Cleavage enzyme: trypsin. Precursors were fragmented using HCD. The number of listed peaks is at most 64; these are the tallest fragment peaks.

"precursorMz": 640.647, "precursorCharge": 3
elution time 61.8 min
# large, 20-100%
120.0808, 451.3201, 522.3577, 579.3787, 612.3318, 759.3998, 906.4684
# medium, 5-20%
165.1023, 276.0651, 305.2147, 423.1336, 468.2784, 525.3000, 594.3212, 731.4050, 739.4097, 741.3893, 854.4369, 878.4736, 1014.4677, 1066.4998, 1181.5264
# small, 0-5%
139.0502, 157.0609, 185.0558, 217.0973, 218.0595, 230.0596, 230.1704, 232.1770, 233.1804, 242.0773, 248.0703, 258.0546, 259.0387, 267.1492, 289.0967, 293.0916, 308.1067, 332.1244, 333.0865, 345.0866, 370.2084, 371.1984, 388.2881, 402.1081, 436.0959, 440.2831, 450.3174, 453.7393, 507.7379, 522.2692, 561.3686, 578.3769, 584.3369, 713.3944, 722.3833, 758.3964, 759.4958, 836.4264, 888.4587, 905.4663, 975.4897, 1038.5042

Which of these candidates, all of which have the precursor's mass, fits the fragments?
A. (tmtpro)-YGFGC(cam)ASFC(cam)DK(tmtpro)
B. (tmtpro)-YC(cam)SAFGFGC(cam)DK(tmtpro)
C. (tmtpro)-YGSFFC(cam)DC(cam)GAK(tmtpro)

Candidate C: (tmtpro)-YGSFFC(cam)DC(cam)GAK(tmtpro). Ion types: b and y; matched: 3 for A, 2 for B and 15 for C.

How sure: 0.99
Ions assigned: immonium F 120.0808, int C(cam)G 218.0595, int C(cam)D-CO 248.0703, int C(cam)D 276.0651, int C(cam)GA 289.0967, cleaved tag 305.2147, int FC(cam) 308.1067, int DC(cam)G 333.0865, y4(2+) 370.2084, int FC(cam)D 423.1336, int C(cam)DC(cam) 436.0959, a1 440.2831, y1 451.3201, b1 468.2784, y6(2+) 507.7379, y2 522.3577, b2 525.3000, y3-H2O 561.3686, y3 579.3787, a3 584.3369, b3-H2O 594.3212, b3 612.3318, y4-NH3 722.3833, a4 731.4050, y4 739.4097, b4-H2O 741.3893, b4 759.3998, y5-H2O 836.4264, y5 854.4369, a5 878.4736, b5-H2O 888.4587, b5 906.4684, y6 1014.4677, a6 1038.5042, b6 1066.4998, b7 1181.5264